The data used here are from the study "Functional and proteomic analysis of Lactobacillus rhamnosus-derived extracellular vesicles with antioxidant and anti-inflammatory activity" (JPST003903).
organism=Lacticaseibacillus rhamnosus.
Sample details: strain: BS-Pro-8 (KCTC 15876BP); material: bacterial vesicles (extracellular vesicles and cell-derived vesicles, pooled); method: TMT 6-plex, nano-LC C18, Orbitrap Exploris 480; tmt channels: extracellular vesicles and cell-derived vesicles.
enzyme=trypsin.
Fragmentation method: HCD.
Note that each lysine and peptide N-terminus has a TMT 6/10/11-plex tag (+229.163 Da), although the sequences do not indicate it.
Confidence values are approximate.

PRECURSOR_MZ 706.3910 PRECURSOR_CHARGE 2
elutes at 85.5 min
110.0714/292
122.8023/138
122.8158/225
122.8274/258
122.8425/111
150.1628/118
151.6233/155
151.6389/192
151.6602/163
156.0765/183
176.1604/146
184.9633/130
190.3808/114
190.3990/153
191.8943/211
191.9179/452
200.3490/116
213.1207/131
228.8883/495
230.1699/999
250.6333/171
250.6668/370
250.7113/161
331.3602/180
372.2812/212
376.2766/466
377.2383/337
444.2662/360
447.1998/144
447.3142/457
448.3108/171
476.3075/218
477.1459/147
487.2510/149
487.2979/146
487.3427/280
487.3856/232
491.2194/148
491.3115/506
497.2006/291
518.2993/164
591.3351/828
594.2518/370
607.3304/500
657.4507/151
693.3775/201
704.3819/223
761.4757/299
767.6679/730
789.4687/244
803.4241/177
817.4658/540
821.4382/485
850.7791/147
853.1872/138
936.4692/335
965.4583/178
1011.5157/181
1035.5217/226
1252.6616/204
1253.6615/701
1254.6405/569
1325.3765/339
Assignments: y1 376.2766, y2 447.3142, y4 693.3775, y5 821.4382, y6 936.4692, y7 1035.5217, b1 377.2383, b2 476.3075, b3 591.3351, b6 965.4583, y5-H2O 803.4241, a2 448.3108, tag ion 230.1699
Candidates:
* FVN[+0.9840]QMDAK [99%]
Mods: deamidation on N3
Formula: C57[13C]8H104N12[15N]2O18S
Theoretical neutral mass: 1410.7583 Da
Matched intensity: 28%
Cleavages seen: 6 of 7
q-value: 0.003
Order not fixed by the main ion series: M5-D6